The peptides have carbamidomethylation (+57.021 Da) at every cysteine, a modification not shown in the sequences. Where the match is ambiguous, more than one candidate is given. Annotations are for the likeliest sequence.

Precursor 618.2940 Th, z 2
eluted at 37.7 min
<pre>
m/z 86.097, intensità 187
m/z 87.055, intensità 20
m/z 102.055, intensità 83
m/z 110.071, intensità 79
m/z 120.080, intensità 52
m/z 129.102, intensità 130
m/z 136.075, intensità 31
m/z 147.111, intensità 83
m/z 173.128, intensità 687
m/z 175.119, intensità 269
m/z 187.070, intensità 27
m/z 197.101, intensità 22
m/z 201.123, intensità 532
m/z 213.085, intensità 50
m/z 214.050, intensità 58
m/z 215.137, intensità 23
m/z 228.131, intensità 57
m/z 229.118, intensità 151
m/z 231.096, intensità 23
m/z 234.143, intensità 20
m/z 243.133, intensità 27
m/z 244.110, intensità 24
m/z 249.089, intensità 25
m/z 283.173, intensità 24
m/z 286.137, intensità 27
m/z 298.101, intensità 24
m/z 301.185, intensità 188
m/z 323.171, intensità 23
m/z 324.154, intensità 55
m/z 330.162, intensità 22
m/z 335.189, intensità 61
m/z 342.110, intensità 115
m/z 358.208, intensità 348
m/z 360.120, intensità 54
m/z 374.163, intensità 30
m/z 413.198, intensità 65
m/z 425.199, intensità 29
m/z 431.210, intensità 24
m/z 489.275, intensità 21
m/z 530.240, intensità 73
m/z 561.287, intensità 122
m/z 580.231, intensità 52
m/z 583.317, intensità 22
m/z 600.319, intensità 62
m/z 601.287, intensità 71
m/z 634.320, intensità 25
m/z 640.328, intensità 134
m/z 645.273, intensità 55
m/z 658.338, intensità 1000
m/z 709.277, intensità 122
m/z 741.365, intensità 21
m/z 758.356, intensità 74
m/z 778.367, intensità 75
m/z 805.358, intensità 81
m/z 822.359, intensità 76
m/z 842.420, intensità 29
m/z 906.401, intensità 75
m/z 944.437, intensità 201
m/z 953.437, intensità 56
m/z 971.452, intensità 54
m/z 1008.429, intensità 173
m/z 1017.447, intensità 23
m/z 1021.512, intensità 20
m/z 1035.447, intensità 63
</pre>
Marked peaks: 147.111 y1 +K, 234.143 y2 +S, 335.189 y3 +T, 561.287 y5 +PE, 658.338 y6 +P, 805.358 y7 +M[Oxidation], 906.401 y8 +T, 1035.447 y9 +E, 201.123 b2 +SL, 330.162 b3 +E, 431.210 b4 +T, 129.102 y1-H2O, 640.328 y6-H2O, 842.420 y8-CH4SO, 971.452 y9-CH4SO, 1017.447 y9-H2O, 413.198 b4-H2O, 173.128 a2, 213.085 internal ET-H2O, 215.137 internal LE-CO, 231.096 internal ET, 243.133 internal LE, 249.089 internal TM[Oxidation], 324.154 internal PPE, 425.199 internal PPET, 86.097 imm. L/I, 102.055 imm. E
Best hit: SLETM[Oxidation]PPETSK
Probability correct: 99%
Elemental formula: C51H86N12O21S
Calculated monoisotopic mass: 1234.5751 Da
Precursor error: -1.4 ppm
Bond coverage: 8 of 10
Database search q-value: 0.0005
From protein: Protein SON (Son, Q9QX47)
Position in protein: 274-284
Organism: Mus musculus
Observed mass: 1234.573 Da
Order taken from the database: S1-L2, P7-E8
Further peaks fit a co-eluting peptide: VEGELEEM[Oxidation]ER (2+, m/z 618.77): 175.119 y1, 229.118 b2, 286.137 b3, 580.231 y4, 709.277 y5, 822.359 y6

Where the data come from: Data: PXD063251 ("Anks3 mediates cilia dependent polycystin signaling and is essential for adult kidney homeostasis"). The sample was sourced from Mus musculus. Recorded for this sample: strain: Pkd1 flox/flox; Pax8rtTA; TetOCre; material: primary kidney cell culture; extract: anti-Anks3 immunoprecipitate, 75 kDa gel band. The protein sample was treated with trypsin for digestion. Spectrometer: Q Exactive Plus.